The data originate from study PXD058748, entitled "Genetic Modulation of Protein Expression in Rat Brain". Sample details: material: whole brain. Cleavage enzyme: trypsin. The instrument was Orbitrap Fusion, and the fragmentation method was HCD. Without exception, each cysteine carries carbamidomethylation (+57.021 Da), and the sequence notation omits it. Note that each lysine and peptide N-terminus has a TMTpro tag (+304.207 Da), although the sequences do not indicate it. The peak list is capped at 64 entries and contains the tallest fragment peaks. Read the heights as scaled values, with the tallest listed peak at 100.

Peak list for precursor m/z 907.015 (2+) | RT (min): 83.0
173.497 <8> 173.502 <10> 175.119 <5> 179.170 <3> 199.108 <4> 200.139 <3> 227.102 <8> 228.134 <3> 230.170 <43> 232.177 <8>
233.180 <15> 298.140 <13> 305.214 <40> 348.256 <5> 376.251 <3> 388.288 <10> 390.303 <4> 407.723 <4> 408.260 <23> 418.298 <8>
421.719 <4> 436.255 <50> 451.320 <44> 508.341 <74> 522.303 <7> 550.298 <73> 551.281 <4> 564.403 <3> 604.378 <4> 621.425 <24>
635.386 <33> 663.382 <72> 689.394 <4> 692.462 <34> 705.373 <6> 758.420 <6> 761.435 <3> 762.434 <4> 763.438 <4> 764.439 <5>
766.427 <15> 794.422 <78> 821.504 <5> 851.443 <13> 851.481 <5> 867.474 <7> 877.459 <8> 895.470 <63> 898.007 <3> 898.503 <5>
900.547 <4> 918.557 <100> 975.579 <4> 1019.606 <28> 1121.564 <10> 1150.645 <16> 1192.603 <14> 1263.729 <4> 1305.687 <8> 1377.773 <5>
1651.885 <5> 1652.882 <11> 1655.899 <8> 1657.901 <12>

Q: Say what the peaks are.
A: y6 at 918.557, b4 at 794.422, y2 at 508.341, b2 at 550.298, b3 at 663.382, b5 at 895.470, b1 at 436.255, y1 at 451.320, tag ion at 305.214, y4 at 692.462, a3 at 635.386, y7 at 1019.606, y3 at 621.425, a1 at 408.260, y8 at 1150.645, a4 at 766.427, b8 at 1192.603, int(PEA) at 298.140, b7 at 1121.564, b9 at 1305.687, int(PE) at 227.102, b5-H2O at 877.459, a2 at 522.303, a5 at 867.474, precursor-NH3++ at 898.503, y10 at 1377.773, y5 at 821.504, y9 at 1263.729, y10++ at 689.394, int(TP) at 199.108, y6-H2O at 900.547, int(NL) at 228.134, int(NL-CO) at 200.139, precursor-H2O++ at 898.007

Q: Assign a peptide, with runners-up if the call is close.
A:
- MNLMTPEALGK (99%)

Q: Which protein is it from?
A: Exocyst complex component 8 (Exoc8, O54924), residues 569 to 579.

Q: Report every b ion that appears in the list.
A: b1, b2, b3, b4, b5, b7, b8 and b9.

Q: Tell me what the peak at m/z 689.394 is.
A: Peak at m/z 689.394, assigned y10++: the last 10 residues (NLMTPEALGK), charge 2+.

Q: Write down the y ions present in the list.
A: y1, y2, y3, y4, y5, y6, y7, y8, y9 and y10.